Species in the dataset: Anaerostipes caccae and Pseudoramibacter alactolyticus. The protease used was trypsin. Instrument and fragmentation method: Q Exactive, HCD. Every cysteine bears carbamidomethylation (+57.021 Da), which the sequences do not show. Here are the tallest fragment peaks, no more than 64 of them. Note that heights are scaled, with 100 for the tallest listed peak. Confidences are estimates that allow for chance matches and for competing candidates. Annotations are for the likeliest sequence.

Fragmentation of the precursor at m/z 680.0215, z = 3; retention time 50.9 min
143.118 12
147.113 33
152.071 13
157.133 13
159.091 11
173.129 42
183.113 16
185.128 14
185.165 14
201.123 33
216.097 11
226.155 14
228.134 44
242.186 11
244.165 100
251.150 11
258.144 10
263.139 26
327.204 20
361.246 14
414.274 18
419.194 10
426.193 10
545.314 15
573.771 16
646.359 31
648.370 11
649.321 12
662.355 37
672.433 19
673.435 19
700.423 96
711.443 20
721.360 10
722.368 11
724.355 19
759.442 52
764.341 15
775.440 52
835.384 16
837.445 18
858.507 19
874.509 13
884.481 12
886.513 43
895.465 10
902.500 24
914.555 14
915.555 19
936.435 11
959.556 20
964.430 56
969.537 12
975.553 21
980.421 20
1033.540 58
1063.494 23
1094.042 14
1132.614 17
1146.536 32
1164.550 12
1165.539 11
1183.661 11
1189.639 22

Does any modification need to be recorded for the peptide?
The answer is yes: oxidation on M14.

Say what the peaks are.
147.113 is y(1) +K | 244.165 is y(2) +P | 414.274 is y(4) +GL | 662.355 is y(6) +TM(ox) | 775.440 is y(7) +L | 874.509 is y(8) +V | 975.553 is y(9) +T | 242.186 is b(2) +LK | 649.321 is b(5) +DEY | 764.341 is b(6) +D | 835.384 is b(7) +A | 964.430 is b(8) +E | 1063.494 is b(9) +V | 1164.550 is b(10) +T | 226.155 is y(2)-H2O | 711.443 is y(7)-CH4SO | 1146.536 is b(10)-H2O | 573.771 is b(10)-H2O++ | 936.435 is a(8) | 419.194 is int. LTM(ox)G

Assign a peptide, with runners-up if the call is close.
LKDEYDAEVTVLTM(ox)GLPK
Conf.: 0.99
Likely also present: GGIVM(ox)WPLEITK (2+, m/z 680.37): 228.134 is b(3) | 327.204 is b(4) | 361.246 is y(3) | 700.423 is y(6) | 1033.540 is y(8) | 1132.614 is y(9)